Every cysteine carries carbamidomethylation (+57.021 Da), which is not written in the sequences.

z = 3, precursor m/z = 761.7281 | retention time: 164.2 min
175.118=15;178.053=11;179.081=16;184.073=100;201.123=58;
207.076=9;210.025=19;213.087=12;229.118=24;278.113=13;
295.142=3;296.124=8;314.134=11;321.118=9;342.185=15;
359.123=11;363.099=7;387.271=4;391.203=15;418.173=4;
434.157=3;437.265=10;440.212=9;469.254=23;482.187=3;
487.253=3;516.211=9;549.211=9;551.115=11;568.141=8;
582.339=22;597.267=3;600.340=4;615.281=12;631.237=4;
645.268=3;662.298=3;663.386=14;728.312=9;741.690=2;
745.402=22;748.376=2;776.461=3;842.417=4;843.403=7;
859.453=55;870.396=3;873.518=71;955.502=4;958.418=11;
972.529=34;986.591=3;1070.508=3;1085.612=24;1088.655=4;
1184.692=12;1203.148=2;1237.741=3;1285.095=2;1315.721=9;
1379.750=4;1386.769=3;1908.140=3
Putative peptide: (+43.01)-YNPMLIEYETLPIFELVR [fairly confident]
Molecular formula: C107H163N23O30S; Calculated monoisotopic mass: 2282.1657 Da; Explained intensity: 24%; Cleavages seen: 12 of 17; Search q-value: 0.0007; Protein: Complement component C8 alpha chain (c8a, A0A1S3LZ65); Taxon: Salmo salar; Neutral mass: 2282.162 Da
Identified fragments: y7 at 873.518, a1 at 179.081, y1 at 175.118, int PML at 342.185, y5 at 663.386, y7++ at 437.265, b1 at 207.076, b4 at 549.211, b2 at 321.118, y10-NH3++ at 600.340, y11 at 1379.750, b3 at 418.173, y3 at 387.271, b5 at 662.298, int PIFE at 487.253, b5-NH3 at 645.268, y8 at 986.591, y6 at 776.461

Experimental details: The sample was prepared from Salmo salar. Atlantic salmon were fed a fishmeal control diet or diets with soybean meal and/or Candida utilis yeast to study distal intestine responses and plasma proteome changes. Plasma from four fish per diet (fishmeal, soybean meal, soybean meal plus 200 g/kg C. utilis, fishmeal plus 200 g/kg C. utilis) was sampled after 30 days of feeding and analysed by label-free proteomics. The sample: material: blood plasma. Protease used: trypsin. Data acquired on Q Exactive.